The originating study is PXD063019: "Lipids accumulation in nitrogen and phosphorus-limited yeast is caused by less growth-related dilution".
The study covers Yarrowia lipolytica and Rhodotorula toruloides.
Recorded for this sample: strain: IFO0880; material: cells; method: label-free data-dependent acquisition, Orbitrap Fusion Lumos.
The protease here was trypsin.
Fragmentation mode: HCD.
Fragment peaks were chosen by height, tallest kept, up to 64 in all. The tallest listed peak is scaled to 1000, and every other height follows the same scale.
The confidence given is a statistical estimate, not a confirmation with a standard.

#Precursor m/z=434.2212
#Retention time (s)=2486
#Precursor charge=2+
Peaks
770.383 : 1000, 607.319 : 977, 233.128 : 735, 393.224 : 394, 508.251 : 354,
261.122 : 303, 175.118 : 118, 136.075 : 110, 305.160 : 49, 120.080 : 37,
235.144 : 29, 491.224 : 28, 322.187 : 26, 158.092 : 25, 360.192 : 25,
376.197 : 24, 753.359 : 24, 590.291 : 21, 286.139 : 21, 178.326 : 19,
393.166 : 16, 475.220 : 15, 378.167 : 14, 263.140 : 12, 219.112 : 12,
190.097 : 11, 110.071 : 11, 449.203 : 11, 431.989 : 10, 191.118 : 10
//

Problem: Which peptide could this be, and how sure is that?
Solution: PYVDAFR
Probability: 99%

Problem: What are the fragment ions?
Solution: y6 770.38, y5 607.32, a2 233.13, y3 393.22, y4 508.25, b2 261.12, y1 175.12, imm. Y 136.08, y2-NH3 305.16, imm. F 120.08, internal-YV-CO 235.14, y4-NH3 491.22, y2 322.19, y1-NH3 158.09, b3 360.19, y3-NH3 376.20, y6-NH3 753.36, y5-NH3 590.29, internal-VDA 286.14, b4 475.22, internal-YVD 378.17, internal-YV 263.14, internal-AF 219.11, internal-YVDA 449.20, internal-AF-CO 191.12

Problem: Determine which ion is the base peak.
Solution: The ion observed at m/z 770.383 is y6. It represents the last 6 residues (YVDAFR), charge 1+.